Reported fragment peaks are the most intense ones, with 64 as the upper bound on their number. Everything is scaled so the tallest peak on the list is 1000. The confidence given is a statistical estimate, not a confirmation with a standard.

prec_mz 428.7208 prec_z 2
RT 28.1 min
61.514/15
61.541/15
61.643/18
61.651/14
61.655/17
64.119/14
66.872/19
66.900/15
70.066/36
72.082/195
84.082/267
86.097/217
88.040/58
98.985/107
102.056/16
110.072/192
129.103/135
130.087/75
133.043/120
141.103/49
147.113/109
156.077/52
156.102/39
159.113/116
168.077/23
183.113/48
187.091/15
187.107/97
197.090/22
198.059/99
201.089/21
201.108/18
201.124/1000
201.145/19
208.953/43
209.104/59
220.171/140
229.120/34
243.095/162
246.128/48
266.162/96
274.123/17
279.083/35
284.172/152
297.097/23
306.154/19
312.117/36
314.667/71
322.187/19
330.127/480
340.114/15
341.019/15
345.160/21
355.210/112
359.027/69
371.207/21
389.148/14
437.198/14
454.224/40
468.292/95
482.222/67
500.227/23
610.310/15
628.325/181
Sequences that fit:
#1 DIC[+57.0215]LAHK (0.99)
PTMs: carbamidomethylation on C3; Elemental formula: C36H61N11O11S; Monoisotopic mass: 855.4273 Da; Precursor error: -0.3 ppm; Share of listed intensity explained: 59%; Bonds covered: 6 of 6; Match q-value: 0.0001; Precursor neutral mass: 855.427 Da
Peak annotations:
- 147.113: y1
- 284.172: y2
- 355.210: y3
- 468.292: y4
- 628.325: y5
- 314.667: y5(2+)
- 371.207: y6(2+)
- 229.120: b2
- 389.148: b3
- 129.103: y1-H2O
- 130.087: y1-NH3
- 266.162: y2-H2O
- 306.154: y5-NH3(2+)
- 88.040: a1
- 201.124: a2
- 209.104: internal AH
- 246.128: internal IC[+57.0215]-CO
- 274.123: internal IC[+57.0215]
- 322.187: internal LAH
- 345.160: internal C[+57.0215]LA
- 482.222: internal C[+57.0215]LAH
- 84.082: Imm-K-NH3
- 86.097: Imm-L/I
- 110.072: Imm-H
- 133.043: Imm-C(cam)

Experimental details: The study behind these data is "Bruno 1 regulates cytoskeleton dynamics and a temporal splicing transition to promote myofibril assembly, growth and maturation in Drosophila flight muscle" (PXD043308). Sample origin: Drosophila melanogaster. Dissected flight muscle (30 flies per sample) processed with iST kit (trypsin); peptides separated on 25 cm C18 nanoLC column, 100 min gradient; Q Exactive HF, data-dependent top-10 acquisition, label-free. Sample details: material: flight muscle. Proteolytic enzyme: trypsin. Instrument: Q Exactive HF (fragmentation by HCD).